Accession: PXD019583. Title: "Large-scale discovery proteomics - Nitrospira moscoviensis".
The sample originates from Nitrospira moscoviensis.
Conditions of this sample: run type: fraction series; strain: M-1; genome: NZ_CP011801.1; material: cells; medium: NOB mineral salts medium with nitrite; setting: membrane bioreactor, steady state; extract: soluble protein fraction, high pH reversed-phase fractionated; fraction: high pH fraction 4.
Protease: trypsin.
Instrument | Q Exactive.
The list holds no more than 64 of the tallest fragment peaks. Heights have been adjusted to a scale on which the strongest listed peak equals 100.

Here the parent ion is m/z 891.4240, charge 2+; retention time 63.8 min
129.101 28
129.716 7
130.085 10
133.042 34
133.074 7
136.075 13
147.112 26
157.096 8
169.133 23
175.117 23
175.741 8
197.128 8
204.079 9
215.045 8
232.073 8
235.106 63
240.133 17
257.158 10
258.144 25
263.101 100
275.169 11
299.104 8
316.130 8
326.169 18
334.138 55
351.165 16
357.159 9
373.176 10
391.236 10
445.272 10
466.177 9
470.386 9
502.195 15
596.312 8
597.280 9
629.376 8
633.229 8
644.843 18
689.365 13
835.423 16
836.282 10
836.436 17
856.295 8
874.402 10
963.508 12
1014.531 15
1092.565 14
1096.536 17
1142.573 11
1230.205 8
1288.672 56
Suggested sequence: DFAC[Carbamidomethyl]PVEKDFQGLQK
Confidence: 0.99
Molecular formula: C79H120N20O25S
Theoretical neutral mass: 1780.8454 Da
Error: -6.7 ppm
Matched intensity: 66%
Cleavages seen: 10 of 14
From protein: Sulfurtransferase (NITMOv2_3597, A0A0K2GGM9)
Position in protein: 267-281
Identified fragments:
263.10	b_2
235.11	a_2
1288.67	y_11
334.14	b_3
133.04	immonium C(cam)
129.10	y_1-H2O
147.11	y_1
258.14	y_2-NH3
169.13	internal PV-CO
326.17	internal PVE
644.84	y_11++
835.42	y_7
1092.57	y_9
963.51	y_8
275.17	y_2
445.27	y_4
257.16	y_2-H2O
130.09	y_1-NH3
357.16	internal C[Carbamidomethyl]PV
204.08	internal AC[Carbamidomethyl]-CO
197.13	internal PV
316.13	b_3-H2O
232.07	internal AC[Carbamidomethyl]
596.31	y_10++